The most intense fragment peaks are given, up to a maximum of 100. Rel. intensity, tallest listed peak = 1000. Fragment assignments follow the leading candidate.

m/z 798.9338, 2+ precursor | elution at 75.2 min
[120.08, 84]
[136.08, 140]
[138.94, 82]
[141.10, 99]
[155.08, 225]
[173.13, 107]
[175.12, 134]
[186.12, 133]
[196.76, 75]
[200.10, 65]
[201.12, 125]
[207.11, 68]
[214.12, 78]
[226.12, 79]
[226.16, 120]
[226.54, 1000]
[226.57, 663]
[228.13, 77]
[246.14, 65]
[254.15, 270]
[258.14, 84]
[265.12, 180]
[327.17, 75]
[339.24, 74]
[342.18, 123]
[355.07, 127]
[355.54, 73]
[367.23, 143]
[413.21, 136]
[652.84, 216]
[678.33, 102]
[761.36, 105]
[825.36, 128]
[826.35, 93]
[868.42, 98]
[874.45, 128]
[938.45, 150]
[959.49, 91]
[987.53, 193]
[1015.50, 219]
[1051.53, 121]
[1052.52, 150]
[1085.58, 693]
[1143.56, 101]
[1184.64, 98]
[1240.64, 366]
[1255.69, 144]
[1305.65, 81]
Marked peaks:
m/z 175.12: y1
m/z 186.12: a2
m/z 214.12: b2
m/z 342.18: b3
m/z 413.21: b4
m/z 1085.58: y9
m/z 1184.64: y10
m/z 1255.69: y11
Candidate: NVQAVPISLEELER
Estimated confidence: 90%
Alternatives: none
Error: +0.7 ppm
Cleavages seen: 5 of 13
Source protein: Aminoglycoside phosphotransferase domain-containing protein (FOMPIDRAFT_1101889, S8FPW2)
Residues: 297-310
Order not fixed by the main ion series: N1-V2, P6-E13

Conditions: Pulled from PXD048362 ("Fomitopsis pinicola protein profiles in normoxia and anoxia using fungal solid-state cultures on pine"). The sample originates from Fomitopsis pinicola. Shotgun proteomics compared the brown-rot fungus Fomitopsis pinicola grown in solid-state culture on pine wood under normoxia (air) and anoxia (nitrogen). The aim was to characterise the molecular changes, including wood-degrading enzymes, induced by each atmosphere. Peptides were generated by digestion with trypsin. These spectra were measured on Orbitrap Exploris 480.